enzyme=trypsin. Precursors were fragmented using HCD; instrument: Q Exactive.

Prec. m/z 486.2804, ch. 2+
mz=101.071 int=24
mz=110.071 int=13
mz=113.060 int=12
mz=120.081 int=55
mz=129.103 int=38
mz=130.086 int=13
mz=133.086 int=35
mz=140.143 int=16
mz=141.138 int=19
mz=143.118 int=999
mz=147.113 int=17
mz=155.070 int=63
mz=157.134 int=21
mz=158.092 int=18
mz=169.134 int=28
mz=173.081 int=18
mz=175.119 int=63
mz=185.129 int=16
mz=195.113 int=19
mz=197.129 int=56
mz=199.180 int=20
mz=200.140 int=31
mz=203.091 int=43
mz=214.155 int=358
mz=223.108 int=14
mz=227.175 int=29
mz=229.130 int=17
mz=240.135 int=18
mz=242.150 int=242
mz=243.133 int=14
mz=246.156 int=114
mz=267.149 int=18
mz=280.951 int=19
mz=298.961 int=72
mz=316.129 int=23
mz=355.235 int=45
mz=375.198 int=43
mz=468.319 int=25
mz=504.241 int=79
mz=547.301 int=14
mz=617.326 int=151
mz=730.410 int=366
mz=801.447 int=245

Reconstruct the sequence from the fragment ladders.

The 2+ precursor at m/z 486.2804 corresponds to a neutral mass of 970.546 Da.

y fragments, read from the C-terminus, starting with one water and one proton (19.018):
y1 175.119: +156.101 = R
y2 246.156: +71.037 = A
y3 375.198: +129.042 = E
y4 504.241: +129.043 = E
y5 617.326: +113.085 = L/I
y6 730.410: +113.084 = L/I
y7 801.447: +71.037 = A
Interval from the last y ion to the full peptide (MH+): 170.11 = L/I with the terminal +57.02

b-ion series, N-terminus onward, starting at 1.007 (a proton):
b2 242.150: +241.143 = a gap that fits L/I + Q (order open)
b3 355.235: +113.085 = L/I
b4 468.319: +113.084 = L/I

Peptide match (cam)-IALLEEAR; calc. mass 970.545 Da. The masses do not tell L from I, so that choice is not read from the ladders.

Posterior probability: 85%
Ions assigned: 143.118 (a1) | 157.134 (AL-CO internal) | 158.092 (y1-NH3) | 175.119 (y1) | 185.129 (AL internal) | 199.180 (LL-CO internal) | 214.155 (a2) | 227.175 (LL internal) | 229.130 (y2-NH3) | 242.150 (b2) | 243.133 (LE internal) | 246.156 (y2) | 355.235 (b3) | 375.198 (y3) | 468.319 (b4) | 504.241 (y4) | 617.326 (y5) | 730.410 (y6) | 801.447 (y7)